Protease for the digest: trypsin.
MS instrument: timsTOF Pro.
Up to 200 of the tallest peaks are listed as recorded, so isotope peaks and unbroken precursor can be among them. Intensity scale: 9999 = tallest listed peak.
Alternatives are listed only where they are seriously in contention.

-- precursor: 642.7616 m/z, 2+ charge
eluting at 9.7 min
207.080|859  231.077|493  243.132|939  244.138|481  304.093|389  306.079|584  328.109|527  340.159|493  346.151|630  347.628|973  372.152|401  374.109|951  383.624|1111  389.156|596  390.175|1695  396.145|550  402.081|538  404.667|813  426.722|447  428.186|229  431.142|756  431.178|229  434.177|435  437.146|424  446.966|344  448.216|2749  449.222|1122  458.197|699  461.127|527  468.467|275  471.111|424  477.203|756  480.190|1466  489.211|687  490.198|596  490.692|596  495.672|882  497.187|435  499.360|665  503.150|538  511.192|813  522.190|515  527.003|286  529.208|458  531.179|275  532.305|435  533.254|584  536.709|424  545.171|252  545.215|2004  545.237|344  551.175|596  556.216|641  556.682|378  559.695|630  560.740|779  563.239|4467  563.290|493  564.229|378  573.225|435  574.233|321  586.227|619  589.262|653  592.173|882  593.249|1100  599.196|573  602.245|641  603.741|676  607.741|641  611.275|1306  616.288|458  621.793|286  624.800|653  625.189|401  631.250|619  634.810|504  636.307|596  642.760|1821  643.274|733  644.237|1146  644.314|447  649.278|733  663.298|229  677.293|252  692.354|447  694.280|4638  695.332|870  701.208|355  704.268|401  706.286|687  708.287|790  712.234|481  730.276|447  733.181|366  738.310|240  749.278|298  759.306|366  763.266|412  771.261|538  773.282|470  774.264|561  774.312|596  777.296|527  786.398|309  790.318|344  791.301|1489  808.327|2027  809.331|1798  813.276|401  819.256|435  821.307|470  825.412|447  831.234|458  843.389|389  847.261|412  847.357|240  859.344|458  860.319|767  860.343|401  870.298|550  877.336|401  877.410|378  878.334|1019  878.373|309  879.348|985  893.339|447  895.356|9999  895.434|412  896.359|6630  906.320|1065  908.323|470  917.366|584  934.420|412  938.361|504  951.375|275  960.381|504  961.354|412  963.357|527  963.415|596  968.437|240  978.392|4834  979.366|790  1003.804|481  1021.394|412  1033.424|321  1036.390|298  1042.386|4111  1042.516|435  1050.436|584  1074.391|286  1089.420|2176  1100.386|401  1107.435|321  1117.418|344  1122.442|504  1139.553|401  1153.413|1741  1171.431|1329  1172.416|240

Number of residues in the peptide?
The peptide has 11 residues.

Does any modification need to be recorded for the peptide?
Yes. Mods: oxidation on M3.

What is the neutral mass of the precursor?
From (m/z − 1.00728) × 2 we get 1283.509 Da.

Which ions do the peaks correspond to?
448.216: y4 | 563.239: y5 +D | 694.280: y6 +M | 808.327: y7 +N | 404.667: y7²⁺ | 895.356: y8 +S | 1042.386: y9 +M[Oxidation] | 1171.431: y10 +E | 586.227: y10²⁺ | 243.132: b2 +IE | 390.175: b3 +M[Oxidation] | 477.203: b4 +S | 545.237: y5-H2O | 790.318: y7-H2O | 791.301: y7-NH3 | 877.336: y8-H2O | 878.334: y8-NH3 | 978.392: y9-CH4SO | 1107.435: y10-CH4SO | 1153.413: y10-H2O | 372.152: b3-H2O | 573.225: b5-H2O | 704.268: b6-H2O | 642.760: p²⁺ | 449.222: y4+i | 574.233: b5-H2O+i | 809.331: y7+i | 896.359: y8+i

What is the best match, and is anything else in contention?
IEM[Oxidation]SNMDGTDR
Est. probability: 99%
Lower-ranked matches: nothing close